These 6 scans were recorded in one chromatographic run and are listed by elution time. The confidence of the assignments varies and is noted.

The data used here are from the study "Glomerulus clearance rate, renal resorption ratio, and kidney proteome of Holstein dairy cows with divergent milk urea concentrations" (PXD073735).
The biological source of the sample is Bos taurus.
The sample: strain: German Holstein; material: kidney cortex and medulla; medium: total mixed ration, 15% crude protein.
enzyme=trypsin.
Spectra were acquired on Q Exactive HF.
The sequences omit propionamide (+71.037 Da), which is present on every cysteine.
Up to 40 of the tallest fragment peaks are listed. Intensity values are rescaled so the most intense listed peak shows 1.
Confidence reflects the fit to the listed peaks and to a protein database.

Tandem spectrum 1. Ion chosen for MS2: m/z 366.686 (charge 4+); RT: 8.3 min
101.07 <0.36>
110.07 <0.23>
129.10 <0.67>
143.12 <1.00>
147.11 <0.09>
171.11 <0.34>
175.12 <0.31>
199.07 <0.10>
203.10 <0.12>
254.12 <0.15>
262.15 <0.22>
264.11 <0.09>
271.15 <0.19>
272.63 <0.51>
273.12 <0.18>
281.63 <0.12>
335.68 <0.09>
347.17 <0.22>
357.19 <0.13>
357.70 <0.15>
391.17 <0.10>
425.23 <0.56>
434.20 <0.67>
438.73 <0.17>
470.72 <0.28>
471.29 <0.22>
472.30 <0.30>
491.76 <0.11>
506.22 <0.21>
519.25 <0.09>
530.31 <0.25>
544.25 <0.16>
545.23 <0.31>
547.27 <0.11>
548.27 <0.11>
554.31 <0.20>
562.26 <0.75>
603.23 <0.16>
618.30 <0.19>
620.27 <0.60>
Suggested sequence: NRPGPGAGHAQM(ox)PR as its M+2 isotope [0.85]
Modified residues: oxidation on M12 | Molecular formula: C59H96N24O18S | Cleavages seen: 6 of 13 | From protein: Protein transport protein Sec31A (SEC31A, A0AAA9SZZ0) | Neutral mass: 1462.715 Da (M+2 peak)
Peak labels:
ion	m/z
Imm-Q	101.07
Imm-H	110.07
y1	175.12
b2-NH3	254.12
b2	271.15
b4	425.23
y9-CH4SO(2+)	438.73
y9(2+)	470.72
y10(2+)	519.25
y4	547.27
y5-CH4SO	554.31
y5	618.30

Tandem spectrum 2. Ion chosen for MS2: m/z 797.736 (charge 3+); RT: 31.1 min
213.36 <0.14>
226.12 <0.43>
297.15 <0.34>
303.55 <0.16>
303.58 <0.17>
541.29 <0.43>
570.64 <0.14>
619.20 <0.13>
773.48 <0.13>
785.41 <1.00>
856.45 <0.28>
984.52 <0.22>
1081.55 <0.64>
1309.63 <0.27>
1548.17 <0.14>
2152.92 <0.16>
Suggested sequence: ELVKEPQGNDGAAPGAAPASGPAASK as its M+1 isotope [0.60]
Neutral mass: 2390.186 Da (M+1 peak)
Peak labels:
ion	m/z
int. PQ	226.12
int. GAAP	297.15
y13(2+)	541.29
y9	785.41
y10	856.45
y12	984.52
y13	1081.55
b13	1309.63

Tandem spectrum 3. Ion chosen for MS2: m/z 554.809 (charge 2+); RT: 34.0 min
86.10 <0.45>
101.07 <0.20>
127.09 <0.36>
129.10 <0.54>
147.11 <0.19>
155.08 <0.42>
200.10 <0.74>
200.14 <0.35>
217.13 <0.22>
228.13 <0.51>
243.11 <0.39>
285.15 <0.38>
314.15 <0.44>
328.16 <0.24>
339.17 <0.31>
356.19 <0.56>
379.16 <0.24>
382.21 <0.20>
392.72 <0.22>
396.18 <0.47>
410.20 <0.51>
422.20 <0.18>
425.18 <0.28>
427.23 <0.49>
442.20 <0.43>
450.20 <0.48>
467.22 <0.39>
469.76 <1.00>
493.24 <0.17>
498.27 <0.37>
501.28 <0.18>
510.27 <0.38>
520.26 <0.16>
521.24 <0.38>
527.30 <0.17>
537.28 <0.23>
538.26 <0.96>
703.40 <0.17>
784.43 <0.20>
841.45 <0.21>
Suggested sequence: LGPGPSNLTPR [0.90]
Modified residues: none | Molecular formula: C48H81N15O15 | Cleavages seen: 4 of 10 | From protein: Alanine--glyoxylate aminotransferase (AGXT, A7MBF1) | Neutral mass: 1107.603 Da | Cleavage: one end was not made by the enzyme
Peak labels:
ion	m/z
Imm-L/I	86.10
int. PGPS	339.17
y3-NH3	356.19
y7(2+)	392.72
y9(2+)	469.76
y10(2+)	498.27
y7	784.43
y8	841.45

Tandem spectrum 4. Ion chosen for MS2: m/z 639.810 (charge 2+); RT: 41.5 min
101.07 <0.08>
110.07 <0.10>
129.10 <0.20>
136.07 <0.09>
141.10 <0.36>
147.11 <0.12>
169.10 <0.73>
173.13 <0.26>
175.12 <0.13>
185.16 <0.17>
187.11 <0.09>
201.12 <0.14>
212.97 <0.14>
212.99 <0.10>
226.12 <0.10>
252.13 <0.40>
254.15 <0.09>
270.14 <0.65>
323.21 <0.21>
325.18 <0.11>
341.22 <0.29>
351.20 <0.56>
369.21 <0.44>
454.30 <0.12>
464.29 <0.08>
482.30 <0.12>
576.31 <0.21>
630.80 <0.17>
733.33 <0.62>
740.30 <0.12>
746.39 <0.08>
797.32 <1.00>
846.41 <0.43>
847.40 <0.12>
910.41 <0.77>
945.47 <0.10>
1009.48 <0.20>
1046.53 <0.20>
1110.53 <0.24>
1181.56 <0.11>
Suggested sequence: PATVLGTM(ox)EMGR [0.50] or PATVLGTMEM(ox)GR [0.45]
The doubt is over which residue is modified.
From protein: Aldo-keto reductase family 7 member A2 (AKR7A2, A0AAA9S338) | Neutral mass: 1277.605 Da
Peak labels (best match):
ion	m/z
a2	141.10
b2	169.10
int. TV-CO	173.13
y1	175.12
int. TV	201.12
b3-H2O	252.13
b3	270.14
a4	341.22
b4-H2O	351.20
b4	369.21
a5	454.30
b5-H2O	464.29
b5	482.30
precursor-H2O(2+)	630.80
y7-CH4SO	733.33
y6	740.30
y7	797.32
y8-CH4SO	846.41
y8	910.41
y9-CH4SO	945.47
y9	1009.48
y10-CH4SO	1046.53
y10	1110.53
y11	1181.56

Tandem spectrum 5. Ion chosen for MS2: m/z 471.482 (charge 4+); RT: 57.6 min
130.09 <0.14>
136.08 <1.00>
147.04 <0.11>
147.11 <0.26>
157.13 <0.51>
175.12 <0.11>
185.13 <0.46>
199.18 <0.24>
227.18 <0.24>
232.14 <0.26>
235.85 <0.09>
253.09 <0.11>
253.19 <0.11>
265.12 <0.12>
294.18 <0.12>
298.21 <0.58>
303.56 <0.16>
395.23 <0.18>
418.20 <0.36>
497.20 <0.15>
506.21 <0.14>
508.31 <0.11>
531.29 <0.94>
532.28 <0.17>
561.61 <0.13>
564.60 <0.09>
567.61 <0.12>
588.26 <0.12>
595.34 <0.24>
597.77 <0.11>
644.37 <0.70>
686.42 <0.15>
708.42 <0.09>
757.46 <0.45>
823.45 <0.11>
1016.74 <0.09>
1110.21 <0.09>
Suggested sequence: YEDHTIYHDISLTFK as its M+1 isotope [0.99]
Modified residues: none | Molecular formula: C87H124N20O27 | Cleavages seen: 7 of 14 | From protein: Small ribosomal subunit protein uS5m (MRPS5, Q2KID9) | Neutral mass: 1881.899 Da (M+1 peak)
Peak labels:
ion	m/z
y1-NH3	130.09
Imm-Y	136.08
y1	147.11
a2	265.12
y2	294.18
y3	395.23
y4	508.31
y5	595.34
y6	708.42
y7	823.45

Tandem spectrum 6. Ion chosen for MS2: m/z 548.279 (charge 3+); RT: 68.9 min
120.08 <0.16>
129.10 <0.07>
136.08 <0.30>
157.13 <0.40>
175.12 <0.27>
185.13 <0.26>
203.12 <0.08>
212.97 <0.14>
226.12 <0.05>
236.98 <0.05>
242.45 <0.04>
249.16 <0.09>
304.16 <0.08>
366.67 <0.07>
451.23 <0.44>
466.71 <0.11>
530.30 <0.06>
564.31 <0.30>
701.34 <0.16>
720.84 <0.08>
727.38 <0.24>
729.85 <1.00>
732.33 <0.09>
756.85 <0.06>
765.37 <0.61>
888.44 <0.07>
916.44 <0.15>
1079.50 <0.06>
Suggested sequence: LAGPQAGLGEYLFER with a sodium ion in place of a proton (+21.982 Da) (unlocalised) [0.90]
Neutral mass: 1641.815 Da
Peak labels:
ion	m/z
Imm-F	120.08
Imm-Y	136.08
a2	157.13
y1	175.12
b2	185.13
y3(2+)	226.12
y2	304.16
y3	451.23
y4	564.31
y12(2+)	701.34
y13-H2O(2+)	720.84
y5	727.38
y13(2+)	729.85
y14-NH3(2+)	756.85
y14(2+)	765.37
b10	916.44